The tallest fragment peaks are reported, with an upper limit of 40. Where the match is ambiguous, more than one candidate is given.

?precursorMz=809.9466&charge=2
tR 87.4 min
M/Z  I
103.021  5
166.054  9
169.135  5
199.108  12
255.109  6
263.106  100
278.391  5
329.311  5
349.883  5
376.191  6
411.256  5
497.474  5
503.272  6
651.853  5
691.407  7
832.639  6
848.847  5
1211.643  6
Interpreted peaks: 166.05 y1 | 199.11 y2-CH4SO | 263.11 y2 | 376.19 y3 | 691.41 b8
Interpretation: VAAPVGPVGPTPTVLPM[Oxidation] (0.85) or something unlisted (0.15)
Formula: C74H123N17O21S
Monoisotopic mass: 1617.8800 Da
Bonds covered: 4 of 16
Source protein: Splicing factor 3B subunit 2 (SF3B2, Q13435)
Species: Homo sapiens
Cleavage: one end was not made by the enzyme

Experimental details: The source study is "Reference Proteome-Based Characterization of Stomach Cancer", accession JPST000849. Species sampled: Homo sapiens. Recorded for this sample: strain: MKN-45; material: cells; health: stomach cancer; fraction: fraction 7. Peptides were produced with trypsin as the protease. Which instrument and fragmentation? Q Exactive and HCD.